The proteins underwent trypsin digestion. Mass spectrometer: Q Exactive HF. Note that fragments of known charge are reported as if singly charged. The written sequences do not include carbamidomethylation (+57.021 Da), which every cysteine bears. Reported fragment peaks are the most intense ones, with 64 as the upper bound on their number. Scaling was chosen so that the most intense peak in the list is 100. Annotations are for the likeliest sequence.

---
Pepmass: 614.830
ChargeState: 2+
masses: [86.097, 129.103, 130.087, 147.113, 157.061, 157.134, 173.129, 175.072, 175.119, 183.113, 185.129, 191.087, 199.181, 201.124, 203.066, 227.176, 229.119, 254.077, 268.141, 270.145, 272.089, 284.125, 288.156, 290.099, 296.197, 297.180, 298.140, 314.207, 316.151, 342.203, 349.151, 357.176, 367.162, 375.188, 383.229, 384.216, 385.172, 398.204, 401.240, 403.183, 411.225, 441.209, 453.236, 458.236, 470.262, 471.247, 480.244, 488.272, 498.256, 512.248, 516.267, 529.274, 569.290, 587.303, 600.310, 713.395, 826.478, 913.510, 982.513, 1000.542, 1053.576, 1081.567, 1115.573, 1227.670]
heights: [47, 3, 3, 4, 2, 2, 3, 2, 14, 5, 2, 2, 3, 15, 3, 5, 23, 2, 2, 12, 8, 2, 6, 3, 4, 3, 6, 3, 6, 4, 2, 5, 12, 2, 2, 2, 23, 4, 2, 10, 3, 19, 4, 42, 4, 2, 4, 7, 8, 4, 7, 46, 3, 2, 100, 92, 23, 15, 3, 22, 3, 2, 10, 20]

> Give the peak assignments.
y6	600.310
y7	713.395
imm L/I	86.097
y5	529.274
y4	458.236
y8	826.478
b2	229.119
b4-H2O	385.172
y10	1000.542
y4-NH3	441.209
a2	201.124
y9	913.510
y1	175.119
b4	403.183
y11	1115.573
b5-H2O	498.256
int. DSS-H2O	272.089
b5	516.267
a5	488.272
b3	316.151
a3	288.156
b3-H2O	298.140
int. LL	227.176
y5-NH3	512.248
int. SLL-H2O	296.197
int. LL-CO	199.181
int. DSS	290.099
int. SLL	314.207
int. DS	203.066
a4	375.188
int. SSLL	401.240
int. SS-H2O	157.061
int. PGE	284.125
int. SS	175.072
int. LA	185.129
int. LA-CO	157.134

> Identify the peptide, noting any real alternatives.
LDSSLLAAPGER
Probability: 99%

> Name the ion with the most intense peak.
The signal at m/z 600.310 is annotated y6: the last 6 residues (AAPGER), charge 1+.